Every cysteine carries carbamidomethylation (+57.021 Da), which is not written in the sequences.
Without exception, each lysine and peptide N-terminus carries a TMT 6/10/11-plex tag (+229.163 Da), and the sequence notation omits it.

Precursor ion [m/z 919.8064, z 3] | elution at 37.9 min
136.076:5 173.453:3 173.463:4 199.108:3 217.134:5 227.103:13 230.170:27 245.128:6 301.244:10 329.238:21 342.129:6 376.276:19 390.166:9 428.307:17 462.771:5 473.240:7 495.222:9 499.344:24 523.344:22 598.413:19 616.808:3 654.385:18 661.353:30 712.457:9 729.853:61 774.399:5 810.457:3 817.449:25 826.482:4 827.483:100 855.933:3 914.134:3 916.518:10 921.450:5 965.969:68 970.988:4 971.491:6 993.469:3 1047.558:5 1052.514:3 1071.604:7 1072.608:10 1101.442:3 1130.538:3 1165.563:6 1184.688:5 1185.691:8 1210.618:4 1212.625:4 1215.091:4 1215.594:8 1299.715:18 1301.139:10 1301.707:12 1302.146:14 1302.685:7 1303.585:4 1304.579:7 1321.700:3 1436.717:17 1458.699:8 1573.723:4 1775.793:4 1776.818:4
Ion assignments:
376.276	y1 +K
523.344	y2 +F
654.385	y3 +M
817.449	y4 +Y
916.518	y5 +V
1047.558	y6 +M
1210.618	y7 +Y
1458.699	y9 +PE[Cation:Na]
729.853	y9^2
1573.723	y10 +D
965.969	y13^2 +PFI
1165.563	y17^2
1215.091	y18^2 +V
329.238	b1 +V
428.307	b2 +V
499.344	b3 +A
598.413	b4 +V
712.457	b5 +N
827.483	b6 +D
1071.604	b8 +PF
1184.688	b9 +I
1299.715	b10 +D
810.457	b6-NH3
301.244	a1
914.134	prec-NH3^3
217.134	internal PF-CO
245.128	internal PF
473.240	internal DPFI
136.076	immonium Y
230.170	whole tag
1185.691	b9+i
1215.594	y18^2+i
Candidate: VVAVNDPFIDPEYMVYMFK and a sodium ion in place of a proton (+21.982 Da), position not fixed by the fragments
Estimated confidence: good
Runners-up: -
Species: Homo sapiens

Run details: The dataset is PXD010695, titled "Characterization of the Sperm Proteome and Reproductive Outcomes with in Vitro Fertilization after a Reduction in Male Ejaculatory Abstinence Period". The sample originates from Homo sapiens. Conditions of this sample: material: sperm from semen; clinical group: normal. Digestion was done with trypsin. For these measurements the instrument was Orbitrap Fusion and fragmentation was done by HCD.